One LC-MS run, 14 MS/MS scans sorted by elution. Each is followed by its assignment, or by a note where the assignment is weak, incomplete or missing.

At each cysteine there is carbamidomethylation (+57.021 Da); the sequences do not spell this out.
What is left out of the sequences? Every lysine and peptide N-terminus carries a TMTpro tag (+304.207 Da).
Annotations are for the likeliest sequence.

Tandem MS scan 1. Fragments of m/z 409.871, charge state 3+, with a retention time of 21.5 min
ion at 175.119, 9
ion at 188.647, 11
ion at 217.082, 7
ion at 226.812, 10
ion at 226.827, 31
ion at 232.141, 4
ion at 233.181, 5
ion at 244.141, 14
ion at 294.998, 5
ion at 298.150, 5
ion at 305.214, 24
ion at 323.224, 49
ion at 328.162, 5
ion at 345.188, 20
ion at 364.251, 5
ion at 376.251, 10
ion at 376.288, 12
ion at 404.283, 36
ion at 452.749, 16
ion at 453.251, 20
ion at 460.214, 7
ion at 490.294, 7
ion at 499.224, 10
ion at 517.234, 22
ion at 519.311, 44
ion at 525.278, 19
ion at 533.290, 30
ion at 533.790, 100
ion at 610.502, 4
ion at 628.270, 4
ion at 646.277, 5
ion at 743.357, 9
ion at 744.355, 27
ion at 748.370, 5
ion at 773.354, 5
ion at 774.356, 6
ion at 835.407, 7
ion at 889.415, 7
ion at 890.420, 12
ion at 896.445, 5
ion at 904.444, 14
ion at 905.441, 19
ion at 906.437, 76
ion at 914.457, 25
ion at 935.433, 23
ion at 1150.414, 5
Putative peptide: not identified
Measured neutral mass: 1226.591 Da

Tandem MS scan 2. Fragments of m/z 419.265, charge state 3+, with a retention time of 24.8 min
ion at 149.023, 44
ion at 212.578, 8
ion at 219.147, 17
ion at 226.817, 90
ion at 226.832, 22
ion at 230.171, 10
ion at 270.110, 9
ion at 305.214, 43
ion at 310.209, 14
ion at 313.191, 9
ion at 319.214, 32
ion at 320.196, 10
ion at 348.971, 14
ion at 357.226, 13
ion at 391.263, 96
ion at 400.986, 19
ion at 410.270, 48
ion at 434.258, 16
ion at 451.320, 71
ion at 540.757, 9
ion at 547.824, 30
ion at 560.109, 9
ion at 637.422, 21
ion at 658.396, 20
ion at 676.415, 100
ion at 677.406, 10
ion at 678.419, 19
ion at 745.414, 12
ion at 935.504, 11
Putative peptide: no peptide assigned
Measured neutral mass: 1254.773 Da

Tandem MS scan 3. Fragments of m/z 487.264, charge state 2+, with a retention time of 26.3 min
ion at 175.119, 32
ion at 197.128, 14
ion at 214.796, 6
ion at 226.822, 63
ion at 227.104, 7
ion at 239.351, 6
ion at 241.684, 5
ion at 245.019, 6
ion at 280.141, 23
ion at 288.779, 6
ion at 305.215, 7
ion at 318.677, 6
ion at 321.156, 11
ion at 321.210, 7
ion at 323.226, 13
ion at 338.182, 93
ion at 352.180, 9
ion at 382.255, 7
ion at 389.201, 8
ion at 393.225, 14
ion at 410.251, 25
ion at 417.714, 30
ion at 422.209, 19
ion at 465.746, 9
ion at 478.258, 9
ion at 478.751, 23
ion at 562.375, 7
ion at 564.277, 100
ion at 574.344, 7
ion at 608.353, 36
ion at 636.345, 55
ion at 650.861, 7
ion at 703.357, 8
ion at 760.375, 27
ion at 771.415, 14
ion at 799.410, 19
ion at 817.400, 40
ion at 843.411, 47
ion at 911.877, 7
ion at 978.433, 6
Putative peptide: unassigned
Measured neutral mass: 972.513 Da

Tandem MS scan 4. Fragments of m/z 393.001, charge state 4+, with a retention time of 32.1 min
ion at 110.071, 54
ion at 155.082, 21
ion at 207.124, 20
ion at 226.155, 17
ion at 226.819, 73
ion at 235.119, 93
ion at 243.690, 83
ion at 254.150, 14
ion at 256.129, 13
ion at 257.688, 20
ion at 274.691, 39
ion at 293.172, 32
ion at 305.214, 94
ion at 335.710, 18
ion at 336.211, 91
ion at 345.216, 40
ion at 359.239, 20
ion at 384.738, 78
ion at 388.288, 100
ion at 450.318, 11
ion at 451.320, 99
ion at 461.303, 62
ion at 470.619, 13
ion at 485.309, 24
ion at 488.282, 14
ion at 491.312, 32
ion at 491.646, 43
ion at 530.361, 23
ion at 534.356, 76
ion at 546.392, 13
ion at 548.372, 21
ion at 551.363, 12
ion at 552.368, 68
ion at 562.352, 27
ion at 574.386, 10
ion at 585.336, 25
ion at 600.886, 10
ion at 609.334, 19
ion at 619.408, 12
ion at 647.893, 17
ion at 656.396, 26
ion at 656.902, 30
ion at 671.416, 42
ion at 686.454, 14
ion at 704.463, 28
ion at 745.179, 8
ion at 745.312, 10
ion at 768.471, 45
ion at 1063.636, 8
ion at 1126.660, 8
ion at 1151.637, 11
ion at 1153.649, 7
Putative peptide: no reliable match
Measured neutral mass: 1567.975 Da

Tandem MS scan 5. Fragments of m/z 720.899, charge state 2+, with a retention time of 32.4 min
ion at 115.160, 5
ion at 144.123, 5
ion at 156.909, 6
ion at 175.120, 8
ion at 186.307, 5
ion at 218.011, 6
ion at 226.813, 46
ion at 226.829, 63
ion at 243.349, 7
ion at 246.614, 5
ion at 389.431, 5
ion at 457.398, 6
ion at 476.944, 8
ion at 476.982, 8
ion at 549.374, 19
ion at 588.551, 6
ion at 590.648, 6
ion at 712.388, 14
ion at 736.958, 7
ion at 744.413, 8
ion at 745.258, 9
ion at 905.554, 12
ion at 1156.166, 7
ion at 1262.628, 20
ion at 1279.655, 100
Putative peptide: no reliable match
Measured neutral mass: 1439.783 Da

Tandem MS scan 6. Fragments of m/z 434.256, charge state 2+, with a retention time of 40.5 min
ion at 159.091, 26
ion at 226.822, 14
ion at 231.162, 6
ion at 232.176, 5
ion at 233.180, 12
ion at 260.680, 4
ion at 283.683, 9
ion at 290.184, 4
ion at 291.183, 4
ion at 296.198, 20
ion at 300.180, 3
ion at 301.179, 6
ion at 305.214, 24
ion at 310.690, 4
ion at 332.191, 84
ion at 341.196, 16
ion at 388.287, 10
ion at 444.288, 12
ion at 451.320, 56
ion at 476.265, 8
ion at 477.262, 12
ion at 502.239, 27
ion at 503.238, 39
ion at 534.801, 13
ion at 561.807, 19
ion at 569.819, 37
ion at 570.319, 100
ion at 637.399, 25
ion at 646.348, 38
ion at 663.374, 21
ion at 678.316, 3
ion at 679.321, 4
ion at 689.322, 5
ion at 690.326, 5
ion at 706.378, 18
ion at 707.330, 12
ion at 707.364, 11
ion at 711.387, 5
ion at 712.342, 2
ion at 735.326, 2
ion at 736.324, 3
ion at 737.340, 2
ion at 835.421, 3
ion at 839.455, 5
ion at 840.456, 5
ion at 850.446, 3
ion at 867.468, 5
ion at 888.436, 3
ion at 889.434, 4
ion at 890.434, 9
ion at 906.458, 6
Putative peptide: no confident match
Measured neutral mass: 866.497 Da

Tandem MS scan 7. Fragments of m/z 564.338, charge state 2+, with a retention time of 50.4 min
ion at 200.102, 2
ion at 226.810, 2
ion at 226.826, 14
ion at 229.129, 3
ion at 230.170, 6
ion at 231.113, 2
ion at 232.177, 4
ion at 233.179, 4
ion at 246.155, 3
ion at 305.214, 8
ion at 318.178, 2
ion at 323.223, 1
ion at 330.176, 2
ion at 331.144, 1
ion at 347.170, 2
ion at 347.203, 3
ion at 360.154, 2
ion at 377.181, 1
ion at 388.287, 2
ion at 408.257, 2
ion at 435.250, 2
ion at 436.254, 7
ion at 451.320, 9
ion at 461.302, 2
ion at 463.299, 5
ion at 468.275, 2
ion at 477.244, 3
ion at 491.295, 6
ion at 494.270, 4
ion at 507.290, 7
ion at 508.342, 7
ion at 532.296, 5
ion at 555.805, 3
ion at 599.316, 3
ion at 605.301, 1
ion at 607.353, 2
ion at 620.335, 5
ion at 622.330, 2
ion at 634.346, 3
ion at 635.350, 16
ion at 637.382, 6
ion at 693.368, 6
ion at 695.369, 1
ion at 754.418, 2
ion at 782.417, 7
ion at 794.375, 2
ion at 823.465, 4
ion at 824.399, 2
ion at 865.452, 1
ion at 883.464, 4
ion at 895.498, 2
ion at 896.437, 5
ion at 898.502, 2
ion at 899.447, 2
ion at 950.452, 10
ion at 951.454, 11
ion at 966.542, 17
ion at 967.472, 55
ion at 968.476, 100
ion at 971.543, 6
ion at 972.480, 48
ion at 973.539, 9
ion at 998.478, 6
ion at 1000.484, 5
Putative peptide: unidentified
Measured neutral mass: 1126.661 Da
Several fragments fit a peptide of similar m/z: MAQFTAR (2+, m/z 564.81): y2 246.155, y3 347.203, y4 494.270, b2 507.290, y5 622.330, b3 635.350, y6 693.368, b4 782.417, b5 883.464

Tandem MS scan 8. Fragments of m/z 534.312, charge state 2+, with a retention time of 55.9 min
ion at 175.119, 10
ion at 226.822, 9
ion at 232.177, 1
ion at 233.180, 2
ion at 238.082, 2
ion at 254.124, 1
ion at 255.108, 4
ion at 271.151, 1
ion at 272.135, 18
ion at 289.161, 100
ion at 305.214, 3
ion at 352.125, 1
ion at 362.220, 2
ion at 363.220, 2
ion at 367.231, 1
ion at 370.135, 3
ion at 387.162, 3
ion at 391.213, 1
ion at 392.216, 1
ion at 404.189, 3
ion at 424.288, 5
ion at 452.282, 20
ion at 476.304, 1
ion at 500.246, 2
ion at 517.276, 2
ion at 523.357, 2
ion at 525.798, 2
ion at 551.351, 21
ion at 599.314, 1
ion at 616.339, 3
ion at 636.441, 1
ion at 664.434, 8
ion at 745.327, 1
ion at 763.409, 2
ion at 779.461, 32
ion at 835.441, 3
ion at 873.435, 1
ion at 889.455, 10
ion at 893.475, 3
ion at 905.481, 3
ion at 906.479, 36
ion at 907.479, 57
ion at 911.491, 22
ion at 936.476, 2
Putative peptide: unidentified
Measured neutral mass: 1066.609 Da

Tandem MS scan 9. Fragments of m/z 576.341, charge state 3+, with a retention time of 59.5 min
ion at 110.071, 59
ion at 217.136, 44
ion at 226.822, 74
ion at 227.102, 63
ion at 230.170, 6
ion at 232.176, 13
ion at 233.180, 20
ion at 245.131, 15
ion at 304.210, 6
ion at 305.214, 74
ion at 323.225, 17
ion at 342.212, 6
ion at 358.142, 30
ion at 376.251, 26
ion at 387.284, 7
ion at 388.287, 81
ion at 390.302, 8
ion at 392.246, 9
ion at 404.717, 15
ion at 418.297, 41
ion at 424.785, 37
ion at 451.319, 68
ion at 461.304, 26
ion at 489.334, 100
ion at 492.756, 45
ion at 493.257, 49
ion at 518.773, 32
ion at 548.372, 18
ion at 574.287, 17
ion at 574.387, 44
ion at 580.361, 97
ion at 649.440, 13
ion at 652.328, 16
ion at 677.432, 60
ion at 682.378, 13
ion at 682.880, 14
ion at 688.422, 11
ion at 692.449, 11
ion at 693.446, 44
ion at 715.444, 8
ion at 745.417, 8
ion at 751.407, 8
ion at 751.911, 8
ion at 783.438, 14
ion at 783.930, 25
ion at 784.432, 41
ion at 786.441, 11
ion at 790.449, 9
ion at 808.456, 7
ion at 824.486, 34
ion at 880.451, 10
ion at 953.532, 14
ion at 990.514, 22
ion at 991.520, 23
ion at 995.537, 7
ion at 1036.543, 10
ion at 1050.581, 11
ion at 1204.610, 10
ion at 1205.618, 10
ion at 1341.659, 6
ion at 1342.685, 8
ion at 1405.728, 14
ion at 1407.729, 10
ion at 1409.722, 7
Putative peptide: no confident match
Measured neutral mass: 1726.001 Da

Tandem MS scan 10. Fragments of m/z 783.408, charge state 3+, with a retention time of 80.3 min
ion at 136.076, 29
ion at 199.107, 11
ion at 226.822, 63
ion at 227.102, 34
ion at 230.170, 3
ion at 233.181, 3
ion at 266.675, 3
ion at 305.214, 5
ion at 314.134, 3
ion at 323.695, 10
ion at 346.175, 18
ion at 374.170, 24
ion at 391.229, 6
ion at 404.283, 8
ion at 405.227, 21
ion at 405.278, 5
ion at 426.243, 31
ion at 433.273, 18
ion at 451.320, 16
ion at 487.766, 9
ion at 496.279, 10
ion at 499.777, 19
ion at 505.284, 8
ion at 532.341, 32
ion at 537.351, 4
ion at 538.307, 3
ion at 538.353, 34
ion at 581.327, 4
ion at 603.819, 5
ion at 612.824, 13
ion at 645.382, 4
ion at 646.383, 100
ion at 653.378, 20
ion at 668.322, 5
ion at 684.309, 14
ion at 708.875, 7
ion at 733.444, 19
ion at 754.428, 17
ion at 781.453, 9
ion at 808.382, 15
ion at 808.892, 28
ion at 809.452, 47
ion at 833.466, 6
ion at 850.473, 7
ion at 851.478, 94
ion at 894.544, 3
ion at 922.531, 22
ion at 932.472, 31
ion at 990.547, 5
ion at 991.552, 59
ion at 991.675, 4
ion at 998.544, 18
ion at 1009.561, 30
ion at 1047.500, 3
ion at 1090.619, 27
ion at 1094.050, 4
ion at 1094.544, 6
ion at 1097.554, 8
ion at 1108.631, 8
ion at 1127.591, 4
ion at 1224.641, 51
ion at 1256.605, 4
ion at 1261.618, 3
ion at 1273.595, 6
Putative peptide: no confident match
Measured neutral mass: 2347.202 Da

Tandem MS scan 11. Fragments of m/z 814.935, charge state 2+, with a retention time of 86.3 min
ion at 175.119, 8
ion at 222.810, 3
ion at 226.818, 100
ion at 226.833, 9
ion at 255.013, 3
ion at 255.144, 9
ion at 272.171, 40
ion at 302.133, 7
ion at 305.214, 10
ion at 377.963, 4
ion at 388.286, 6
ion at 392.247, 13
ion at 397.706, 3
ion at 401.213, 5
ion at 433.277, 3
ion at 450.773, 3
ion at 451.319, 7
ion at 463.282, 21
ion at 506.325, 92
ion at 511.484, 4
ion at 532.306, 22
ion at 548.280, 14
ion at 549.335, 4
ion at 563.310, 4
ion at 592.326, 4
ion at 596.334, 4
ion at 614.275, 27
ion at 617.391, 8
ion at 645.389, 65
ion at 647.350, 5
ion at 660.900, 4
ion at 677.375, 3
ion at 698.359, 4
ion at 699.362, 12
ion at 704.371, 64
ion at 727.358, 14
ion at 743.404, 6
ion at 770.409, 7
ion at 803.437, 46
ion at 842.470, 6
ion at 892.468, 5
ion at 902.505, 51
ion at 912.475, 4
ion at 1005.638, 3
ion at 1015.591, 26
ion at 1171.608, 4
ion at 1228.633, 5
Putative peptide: none found
Measured neutral mass: 1627.855 Da

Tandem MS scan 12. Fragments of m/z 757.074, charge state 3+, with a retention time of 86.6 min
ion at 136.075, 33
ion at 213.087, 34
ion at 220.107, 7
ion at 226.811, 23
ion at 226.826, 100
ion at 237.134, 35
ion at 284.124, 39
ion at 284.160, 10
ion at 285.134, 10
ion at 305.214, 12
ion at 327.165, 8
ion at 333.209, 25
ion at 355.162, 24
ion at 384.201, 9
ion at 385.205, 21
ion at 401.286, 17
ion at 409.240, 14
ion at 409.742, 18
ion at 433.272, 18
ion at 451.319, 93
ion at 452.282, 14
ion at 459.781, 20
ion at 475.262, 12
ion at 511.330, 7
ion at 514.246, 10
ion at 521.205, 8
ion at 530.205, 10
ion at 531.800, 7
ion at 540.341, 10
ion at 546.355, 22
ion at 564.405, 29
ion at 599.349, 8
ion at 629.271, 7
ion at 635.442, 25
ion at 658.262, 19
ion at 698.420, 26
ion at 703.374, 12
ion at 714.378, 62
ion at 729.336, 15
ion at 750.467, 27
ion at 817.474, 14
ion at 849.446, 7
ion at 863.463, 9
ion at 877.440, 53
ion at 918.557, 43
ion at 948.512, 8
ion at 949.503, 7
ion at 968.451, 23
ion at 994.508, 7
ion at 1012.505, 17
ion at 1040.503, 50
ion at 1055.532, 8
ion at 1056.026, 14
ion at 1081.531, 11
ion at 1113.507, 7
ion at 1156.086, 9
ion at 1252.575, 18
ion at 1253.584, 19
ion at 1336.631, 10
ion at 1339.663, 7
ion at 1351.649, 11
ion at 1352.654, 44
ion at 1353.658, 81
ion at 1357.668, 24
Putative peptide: unknown
Measured neutral mass: 2268.200 Da

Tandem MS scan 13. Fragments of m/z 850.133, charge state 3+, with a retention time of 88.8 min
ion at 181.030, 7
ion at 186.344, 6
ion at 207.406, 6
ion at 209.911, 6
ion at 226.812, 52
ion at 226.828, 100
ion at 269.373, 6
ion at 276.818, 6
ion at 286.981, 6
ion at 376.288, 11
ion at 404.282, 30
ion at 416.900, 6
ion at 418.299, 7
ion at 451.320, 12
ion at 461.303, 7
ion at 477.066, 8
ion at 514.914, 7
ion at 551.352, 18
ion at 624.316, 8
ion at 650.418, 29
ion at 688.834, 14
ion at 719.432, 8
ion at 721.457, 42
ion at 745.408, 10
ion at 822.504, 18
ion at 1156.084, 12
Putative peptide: none found
Measured neutral mass: 2547.377 Da

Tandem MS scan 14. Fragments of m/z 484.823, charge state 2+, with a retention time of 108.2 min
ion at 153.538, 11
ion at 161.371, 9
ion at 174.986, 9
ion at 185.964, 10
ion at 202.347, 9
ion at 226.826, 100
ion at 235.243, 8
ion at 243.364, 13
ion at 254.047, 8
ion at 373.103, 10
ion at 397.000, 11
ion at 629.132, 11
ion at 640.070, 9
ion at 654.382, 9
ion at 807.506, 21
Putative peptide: no reliable match
Measured neutral mass: 967.631 Da

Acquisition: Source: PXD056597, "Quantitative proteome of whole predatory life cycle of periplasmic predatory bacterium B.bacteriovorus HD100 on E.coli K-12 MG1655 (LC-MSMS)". Organism of origin: Bdellovibrio bacteriovorus HD100. The sample: strain: HD100 and K-12 MG1655; material: cell pellet; genotype: wild type; medium: Ca/HEPES buffer. The protease here was trypsin. Tandem mass spectra were obtained on Orbitrap Fusion Lumos.